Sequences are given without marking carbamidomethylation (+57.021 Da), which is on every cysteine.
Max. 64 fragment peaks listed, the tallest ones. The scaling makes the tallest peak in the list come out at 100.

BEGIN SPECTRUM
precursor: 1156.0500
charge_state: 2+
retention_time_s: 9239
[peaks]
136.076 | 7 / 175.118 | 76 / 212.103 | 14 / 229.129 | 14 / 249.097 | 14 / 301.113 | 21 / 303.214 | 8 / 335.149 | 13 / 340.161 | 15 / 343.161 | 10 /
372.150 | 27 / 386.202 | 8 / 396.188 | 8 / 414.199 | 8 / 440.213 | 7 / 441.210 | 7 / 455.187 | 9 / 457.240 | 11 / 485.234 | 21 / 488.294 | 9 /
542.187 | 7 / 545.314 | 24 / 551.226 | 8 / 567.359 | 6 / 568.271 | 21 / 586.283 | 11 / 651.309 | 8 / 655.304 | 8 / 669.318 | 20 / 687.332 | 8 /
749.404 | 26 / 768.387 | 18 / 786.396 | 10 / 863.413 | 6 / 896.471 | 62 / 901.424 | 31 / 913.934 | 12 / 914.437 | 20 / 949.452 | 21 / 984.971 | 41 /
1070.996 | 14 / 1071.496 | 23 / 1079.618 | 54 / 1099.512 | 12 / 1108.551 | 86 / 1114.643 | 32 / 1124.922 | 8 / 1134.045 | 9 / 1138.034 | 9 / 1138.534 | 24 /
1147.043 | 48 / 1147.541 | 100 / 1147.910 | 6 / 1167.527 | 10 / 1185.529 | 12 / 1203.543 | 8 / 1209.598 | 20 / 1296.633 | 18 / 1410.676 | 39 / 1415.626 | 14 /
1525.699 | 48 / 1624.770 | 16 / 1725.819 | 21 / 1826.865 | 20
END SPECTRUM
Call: IGGDAATTVN[+0.9840]NSTPDFGFGGQKR
Est. probability: 99%
Alternatives: none
Modifications: deamidation on N10
Theoretical neutral mass: 2310.0877 Da
Intensity explained: 76%
From protein: Far upstream element-binding protein 2 (KHSRP, Q92945)
Protein positions: 88-110
Taxon: Homo sapiens
Observed mass: 2310.085 Da
Residues the ladder does not order: G3-D4, P14-D15, G17-F18, G20-Q21
Matched peaks:
mz,ion
175.118,y1+
301.113,int(GGDA)
303.214,y2+
343.161,b4+
386.202,a5+
396.188,b5-H2O+
414.199,b5+
457.240,a6+
485.234,b6+
488.294,y4+
545.314,y5+
568.271,b7-H2O+
586.283,b7+
669.318,b8-H2O+
687.332,b8+
749.404,y7+
768.387,b9-H2O+
786.396,b9+
863.413,y16++
896.471,y8+
901.424,b10+
913.934,y17++
914.437,y17++ M+1
949.452,y18++
984.971,y19++
1070.996,y21++
1071.496,y21++ M+1
1099.512,y22++
1108.551,y10+
1147.043,prec-H2O++
1147.541,prec-NH3++
1185.529,b13-H2O+
1203.543,b13+
1209.598,y11+
1296.633,y12+
1410.676,y13+
1415.626,b15+
1525.699,y14+
1624.770,y15+
1725.819,y16+
1826.865,y17+

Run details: Species sampled: Homo sapiens. The sample: strain: K562; material: nuclei; treatment: UV crosslinking; dose: 0.4 J/cm2 UVC; extract: serial poly(A) RNA interactome capture; method: nanoLC-MS/MS Q Exactive Plus, data-dependent; fraction: strong anion exchange pH 11. The digesting enzyme was trypsin. The method of fragmentation was HCD.